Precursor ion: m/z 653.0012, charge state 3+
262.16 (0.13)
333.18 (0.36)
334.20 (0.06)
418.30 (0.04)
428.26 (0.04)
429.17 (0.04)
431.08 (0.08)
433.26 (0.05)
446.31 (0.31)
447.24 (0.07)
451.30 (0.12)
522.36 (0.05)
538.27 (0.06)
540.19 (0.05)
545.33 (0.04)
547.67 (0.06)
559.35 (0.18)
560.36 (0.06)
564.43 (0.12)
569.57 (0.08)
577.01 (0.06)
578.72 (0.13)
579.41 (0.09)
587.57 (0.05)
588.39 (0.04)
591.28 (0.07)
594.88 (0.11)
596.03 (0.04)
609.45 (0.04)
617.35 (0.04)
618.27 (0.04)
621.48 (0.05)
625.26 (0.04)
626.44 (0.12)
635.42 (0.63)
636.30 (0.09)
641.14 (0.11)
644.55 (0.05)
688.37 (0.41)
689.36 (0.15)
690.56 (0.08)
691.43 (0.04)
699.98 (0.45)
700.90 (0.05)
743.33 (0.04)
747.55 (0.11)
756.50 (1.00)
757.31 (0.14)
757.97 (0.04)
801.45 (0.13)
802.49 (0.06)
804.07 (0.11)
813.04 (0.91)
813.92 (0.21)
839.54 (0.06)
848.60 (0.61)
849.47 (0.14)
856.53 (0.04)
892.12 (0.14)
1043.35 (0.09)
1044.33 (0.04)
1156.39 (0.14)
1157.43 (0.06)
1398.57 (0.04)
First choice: [+304.2071]-GAGTDEGC[+47.9847]LIEILASR
Estimated probability: 85%
Runners-up: -
Elemental formula: C74[13C]7H138N20[15N]2O31S; Monoisotopic mass: 1955.9795 Da; Explained intensity: 74%; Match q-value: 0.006; From protein: Annexin A4 (ANXA4, P09525); Location: 101-116; Protein's organism: Homo sapiens
Marked peaks:
  262.16 y2
  333.18 y3
  446.31 y4
  559.35 y5
  688.37 y6
  801.45 y7
  433.26 b2
  591.28 b4
  1043.35 b8
  522.36 b8^2+
  1156.39 b9
  578.72 b9^2+
  635.42 b10^2+
  1398.57 b11
  699.98 b11^2+
  756.50 b12^2+
  813.04 b13^2+
  848.60 b14^2+
  892.12 b15^2+
  428.26 y4-18
  617.35 y11-18^2+
  747.55 b12-18^2+
  804.07 b13-18^2+
  839.54 b14-18^2+
  626.44 y11^2+ or b10-18^2+
  447.24 y4 iso1
  560.36 y5 iso1
  689.36 y6 iso1
  802.49 y7 iso1
  1044.33 b8 iso1
  1157.43 b9 iso1

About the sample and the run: Organism of origin: Homo sapiens. The sample: material: retina (macular punch inferior to fovea); mixed in multiplex: post-mortem interval 12 h and 18 h, 7 donors; fraction: high pH fraction 21% acetonitrile. Protease: trypsin. For these measurements the instrument was Orbitrap Eclipse and fragmentation was done by CID. Fragment tolerance: 0.5 m/z.